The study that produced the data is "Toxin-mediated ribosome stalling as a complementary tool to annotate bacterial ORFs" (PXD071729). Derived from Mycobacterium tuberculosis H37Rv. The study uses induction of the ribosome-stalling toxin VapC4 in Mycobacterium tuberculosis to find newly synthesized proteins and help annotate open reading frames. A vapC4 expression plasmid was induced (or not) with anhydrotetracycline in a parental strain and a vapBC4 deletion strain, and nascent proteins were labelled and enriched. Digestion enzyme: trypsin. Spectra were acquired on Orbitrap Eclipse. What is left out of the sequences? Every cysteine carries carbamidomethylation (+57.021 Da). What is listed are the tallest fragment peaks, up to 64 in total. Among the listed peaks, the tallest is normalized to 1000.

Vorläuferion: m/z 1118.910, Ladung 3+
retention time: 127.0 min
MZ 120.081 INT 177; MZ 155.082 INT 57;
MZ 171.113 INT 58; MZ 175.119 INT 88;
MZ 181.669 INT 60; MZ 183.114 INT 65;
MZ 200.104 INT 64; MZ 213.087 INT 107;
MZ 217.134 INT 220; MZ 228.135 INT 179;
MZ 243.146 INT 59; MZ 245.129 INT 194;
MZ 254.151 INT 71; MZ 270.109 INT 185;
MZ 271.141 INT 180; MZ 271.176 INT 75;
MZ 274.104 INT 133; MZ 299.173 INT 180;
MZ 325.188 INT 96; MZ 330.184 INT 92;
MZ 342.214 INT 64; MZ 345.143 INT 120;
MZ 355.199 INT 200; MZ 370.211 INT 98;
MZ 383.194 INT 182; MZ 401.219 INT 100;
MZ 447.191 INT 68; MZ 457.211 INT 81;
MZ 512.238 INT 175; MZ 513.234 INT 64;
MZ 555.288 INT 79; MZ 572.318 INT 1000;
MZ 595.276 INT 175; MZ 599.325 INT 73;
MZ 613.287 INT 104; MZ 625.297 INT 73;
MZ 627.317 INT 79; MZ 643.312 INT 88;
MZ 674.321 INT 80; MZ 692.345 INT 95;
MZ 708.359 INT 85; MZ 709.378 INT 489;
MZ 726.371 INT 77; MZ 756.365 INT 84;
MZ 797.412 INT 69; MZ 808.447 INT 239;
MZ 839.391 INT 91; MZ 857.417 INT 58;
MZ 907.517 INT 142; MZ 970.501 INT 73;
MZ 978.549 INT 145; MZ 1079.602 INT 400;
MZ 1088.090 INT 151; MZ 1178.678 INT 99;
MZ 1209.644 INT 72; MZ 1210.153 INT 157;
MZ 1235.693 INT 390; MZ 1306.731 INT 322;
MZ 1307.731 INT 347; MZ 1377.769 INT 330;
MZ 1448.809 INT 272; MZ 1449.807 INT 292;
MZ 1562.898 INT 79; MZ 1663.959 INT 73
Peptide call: GAVAASDAFFPFPDGLETLAAAGVTAVVHPGGSVR (99%)
Chemical formula: C152H232N40O46 | Monoisotopic mass: 3353.7044 Da | Explained intensity: 80% | Bonds covered: 17 of 34 | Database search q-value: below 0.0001 | Protein match: Bifunctional purine biosynthesis protein PurH (purH, P9WHM7) | Residues: 464-498 | Order taken from the database: G1-V3, S6-A8, P11-L19, P30-V34
Fragment annotation: y(1) (175.119), y(6) (572.318), y(7) (709.378), y(8) (808.447), y(9) (907.517), y(10) (978.549), y(11) (1079.602), y(12) (1178.678), y(13) (1235.693), y(14) (1306.731), y(15) (1377.769), y(16) (1448.809), y(25)(2+) (1209.644), b(3) (228.135), b(4) (299.173), b(5) (370.211), b(8) (643.312), y(4)-17 (401.219), y(6)-17 (555.288), y(7)-17 (692.345), b(8)-18 (625.297), a(4) (271.176), a(5) (342.214), internal-PG (155.082), internal-AV (171.113), internal-AAG (200.104), internal-PD (213.087), internal-FP-28 (217.134), internal-FP (245.129), internal-PDG (270.109), internal-AAAG (271.141), internal-ASD (274.104), internal-AASD (345.143), internal-PDGL (383.194), internal-PFPD (457.211), internal-PDGLE (512.238), internal-PDGLET (613.287), internal-PFPDGL (627.317), Imm-F (120.081), y(25)(2+) M+1 (1210.153), y(14) M+1 (1307.731), y(16) M+1 (1449.807)